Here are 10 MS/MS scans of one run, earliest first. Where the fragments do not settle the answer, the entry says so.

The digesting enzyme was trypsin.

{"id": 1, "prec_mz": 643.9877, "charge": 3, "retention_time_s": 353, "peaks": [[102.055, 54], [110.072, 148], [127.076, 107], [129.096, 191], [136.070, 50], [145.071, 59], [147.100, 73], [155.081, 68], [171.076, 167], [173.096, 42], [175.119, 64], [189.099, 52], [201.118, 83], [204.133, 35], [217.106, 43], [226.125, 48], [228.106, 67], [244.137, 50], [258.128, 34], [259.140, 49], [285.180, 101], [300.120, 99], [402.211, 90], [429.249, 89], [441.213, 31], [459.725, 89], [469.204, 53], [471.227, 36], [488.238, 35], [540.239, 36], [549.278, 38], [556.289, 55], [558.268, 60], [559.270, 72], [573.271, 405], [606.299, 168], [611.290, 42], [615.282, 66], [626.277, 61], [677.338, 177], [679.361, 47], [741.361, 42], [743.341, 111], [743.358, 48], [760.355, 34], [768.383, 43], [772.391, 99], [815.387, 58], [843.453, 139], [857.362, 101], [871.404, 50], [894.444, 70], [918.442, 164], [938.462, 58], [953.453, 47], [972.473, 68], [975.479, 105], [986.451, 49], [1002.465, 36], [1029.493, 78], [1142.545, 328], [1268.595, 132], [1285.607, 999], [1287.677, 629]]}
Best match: not identified
Precursor neutral mass: 1928.941 Da

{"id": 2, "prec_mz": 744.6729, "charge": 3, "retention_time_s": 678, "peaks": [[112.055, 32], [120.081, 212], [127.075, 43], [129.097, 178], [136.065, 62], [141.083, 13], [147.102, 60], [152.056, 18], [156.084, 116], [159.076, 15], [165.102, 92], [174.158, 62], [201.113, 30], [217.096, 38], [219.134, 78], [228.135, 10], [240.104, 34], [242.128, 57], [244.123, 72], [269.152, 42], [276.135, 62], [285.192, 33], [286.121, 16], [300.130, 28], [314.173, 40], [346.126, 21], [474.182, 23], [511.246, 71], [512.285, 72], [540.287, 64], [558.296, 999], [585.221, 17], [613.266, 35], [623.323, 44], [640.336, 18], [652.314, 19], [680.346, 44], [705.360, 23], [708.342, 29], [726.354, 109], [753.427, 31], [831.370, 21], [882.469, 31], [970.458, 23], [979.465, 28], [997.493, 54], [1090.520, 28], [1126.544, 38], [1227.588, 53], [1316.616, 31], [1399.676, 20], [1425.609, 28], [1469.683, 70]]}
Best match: unknown
Precursor neutral mass: 2230.997 Da

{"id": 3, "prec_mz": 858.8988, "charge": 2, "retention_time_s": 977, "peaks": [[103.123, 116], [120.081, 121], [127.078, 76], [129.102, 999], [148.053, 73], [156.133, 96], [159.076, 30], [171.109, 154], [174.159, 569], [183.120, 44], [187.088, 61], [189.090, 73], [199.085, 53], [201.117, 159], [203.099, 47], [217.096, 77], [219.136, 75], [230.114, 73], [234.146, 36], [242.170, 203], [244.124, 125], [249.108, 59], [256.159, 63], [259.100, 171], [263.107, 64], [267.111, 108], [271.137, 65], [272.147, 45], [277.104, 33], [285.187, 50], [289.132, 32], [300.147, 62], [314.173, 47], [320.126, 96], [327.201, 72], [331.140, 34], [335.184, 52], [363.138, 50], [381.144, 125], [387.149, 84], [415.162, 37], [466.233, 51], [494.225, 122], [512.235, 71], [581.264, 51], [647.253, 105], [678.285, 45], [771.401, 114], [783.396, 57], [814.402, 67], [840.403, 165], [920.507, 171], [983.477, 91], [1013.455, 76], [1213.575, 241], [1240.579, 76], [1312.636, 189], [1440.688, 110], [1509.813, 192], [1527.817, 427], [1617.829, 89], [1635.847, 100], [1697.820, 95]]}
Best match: TVEGDLRPDTEVQEE
P(correct): 65%
Precursor neutral mass: 1715.783 Da
Peaks accounted for: y2 (277.104) | y3-H2O (387.149) | b7 (771.401) | b9 (983.477) | b11 (1213.575) | b12 (1312.636) | b13 (1440.688)

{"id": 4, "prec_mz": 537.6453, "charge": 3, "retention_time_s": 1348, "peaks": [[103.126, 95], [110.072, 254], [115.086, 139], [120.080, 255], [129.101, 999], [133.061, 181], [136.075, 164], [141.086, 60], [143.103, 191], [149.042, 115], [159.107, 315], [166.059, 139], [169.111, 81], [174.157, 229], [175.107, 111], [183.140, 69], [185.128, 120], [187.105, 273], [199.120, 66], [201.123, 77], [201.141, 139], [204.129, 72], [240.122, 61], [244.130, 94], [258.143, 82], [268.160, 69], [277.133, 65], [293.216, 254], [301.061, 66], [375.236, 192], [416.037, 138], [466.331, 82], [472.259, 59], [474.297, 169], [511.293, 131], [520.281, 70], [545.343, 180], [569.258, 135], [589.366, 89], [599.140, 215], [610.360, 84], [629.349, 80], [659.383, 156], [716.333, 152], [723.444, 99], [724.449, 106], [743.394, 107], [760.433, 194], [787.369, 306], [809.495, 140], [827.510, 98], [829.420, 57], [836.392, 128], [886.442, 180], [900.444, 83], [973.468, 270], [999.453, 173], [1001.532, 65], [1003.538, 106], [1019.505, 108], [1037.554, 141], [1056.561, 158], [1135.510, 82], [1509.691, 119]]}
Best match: AALKPELQTNAVLSR
P(correct): 90%
Chemical formula: C70H123N21O22
Calculated monoisotopic mass: 1609.9152 Da
Cleavages seen: 7 of 14
Precursor neutral mass: 1609.914 Da
Peaks accounted for: a2 (115.086) | y3 (375.236) | y4 (474.297) | y5 (545.343) | b6 (610.360) | y6 (659.383) | b7 (723.444) | y7-NH3 (743.394) | y7 (760.433)

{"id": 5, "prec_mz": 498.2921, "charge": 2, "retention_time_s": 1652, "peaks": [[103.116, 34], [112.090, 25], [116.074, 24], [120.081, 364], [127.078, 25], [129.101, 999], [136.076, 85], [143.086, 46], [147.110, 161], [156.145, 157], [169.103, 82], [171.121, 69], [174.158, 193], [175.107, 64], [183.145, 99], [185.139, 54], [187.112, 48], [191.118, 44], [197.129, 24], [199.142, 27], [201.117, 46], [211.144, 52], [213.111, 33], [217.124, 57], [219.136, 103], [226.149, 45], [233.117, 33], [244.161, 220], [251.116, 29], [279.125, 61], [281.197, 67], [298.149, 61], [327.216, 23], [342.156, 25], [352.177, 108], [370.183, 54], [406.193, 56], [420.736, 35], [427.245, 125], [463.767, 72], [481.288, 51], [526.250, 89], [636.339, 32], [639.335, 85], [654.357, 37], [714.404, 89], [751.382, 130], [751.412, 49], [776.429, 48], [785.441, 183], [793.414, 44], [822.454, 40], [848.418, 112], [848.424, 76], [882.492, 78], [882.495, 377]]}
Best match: LPAEVEIPK
P(correct): 90%
Chemical formula: C46H78N10O14
Calculated monoisotopic mass: 994.5699 Da
Cleavages seen: 4 of 8
Precursor neutral mass: 994.570 Da
Peaks accounted for: y1-H2O (129.101) | b2 (211.144) | b6 (639.335) | y6 (714.404) | y7 (785.441) | y8 (882.492)

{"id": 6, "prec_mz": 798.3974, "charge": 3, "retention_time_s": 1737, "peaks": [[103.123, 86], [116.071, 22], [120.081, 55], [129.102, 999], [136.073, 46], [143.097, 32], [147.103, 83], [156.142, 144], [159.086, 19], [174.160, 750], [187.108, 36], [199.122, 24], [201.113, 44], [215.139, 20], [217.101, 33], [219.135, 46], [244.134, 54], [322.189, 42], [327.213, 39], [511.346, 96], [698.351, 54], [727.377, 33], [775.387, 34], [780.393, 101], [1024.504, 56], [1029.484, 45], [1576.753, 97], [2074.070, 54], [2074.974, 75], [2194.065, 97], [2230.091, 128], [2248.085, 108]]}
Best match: unknown
Precursor neutral mass: 2392.170 Da

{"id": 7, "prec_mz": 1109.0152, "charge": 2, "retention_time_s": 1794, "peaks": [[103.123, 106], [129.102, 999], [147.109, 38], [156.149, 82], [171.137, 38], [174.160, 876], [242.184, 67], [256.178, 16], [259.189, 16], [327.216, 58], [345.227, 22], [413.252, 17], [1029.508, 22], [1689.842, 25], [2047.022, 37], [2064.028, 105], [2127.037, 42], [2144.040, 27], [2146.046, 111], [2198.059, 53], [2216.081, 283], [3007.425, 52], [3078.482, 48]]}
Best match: unassigned
Precursor neutral mass: 2216.016 Da

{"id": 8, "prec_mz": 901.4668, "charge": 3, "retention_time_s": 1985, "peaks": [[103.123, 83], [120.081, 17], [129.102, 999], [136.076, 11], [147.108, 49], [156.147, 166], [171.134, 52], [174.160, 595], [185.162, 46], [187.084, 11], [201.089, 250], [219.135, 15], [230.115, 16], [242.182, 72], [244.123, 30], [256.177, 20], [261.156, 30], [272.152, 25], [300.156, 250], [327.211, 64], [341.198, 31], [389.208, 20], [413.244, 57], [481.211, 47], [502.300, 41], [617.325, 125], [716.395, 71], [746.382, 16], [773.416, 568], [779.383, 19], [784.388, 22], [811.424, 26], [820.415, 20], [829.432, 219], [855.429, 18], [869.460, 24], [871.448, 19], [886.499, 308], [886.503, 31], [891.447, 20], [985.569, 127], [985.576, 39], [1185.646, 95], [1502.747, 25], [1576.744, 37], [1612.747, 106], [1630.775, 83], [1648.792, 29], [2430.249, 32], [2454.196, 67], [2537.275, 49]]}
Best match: no confident match
Precursor neutral mass: 2701.379 Da

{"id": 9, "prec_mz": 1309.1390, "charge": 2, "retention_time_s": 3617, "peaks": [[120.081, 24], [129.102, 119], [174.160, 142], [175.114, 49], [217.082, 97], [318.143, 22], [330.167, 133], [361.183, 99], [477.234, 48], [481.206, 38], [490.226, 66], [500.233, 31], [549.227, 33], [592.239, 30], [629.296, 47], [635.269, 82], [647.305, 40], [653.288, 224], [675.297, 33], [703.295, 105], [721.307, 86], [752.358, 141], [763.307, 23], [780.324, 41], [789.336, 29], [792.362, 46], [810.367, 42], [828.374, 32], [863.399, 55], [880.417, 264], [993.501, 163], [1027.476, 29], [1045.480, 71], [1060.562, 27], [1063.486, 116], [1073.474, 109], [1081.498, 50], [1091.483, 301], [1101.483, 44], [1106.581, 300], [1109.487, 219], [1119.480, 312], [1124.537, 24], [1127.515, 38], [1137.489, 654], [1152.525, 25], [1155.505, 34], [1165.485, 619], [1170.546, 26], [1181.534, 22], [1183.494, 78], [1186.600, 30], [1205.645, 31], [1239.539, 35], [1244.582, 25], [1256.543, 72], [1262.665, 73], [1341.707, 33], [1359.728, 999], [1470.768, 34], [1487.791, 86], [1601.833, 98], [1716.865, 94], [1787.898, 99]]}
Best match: no peptide assigned
Precursor neutral mass: 2616.263 Da

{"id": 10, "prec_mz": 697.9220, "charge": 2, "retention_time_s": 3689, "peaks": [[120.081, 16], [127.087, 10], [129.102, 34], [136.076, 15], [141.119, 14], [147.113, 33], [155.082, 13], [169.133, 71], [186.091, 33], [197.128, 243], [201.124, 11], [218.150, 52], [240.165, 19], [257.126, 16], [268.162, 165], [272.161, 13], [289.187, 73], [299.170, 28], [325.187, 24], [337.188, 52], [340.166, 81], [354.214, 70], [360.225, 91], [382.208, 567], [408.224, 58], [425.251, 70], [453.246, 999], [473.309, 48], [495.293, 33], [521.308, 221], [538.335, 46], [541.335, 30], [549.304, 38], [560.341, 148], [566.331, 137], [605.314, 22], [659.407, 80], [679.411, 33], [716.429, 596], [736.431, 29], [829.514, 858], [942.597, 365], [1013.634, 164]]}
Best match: no peptide assigned
Precursor neutral mass: 1393.829 Da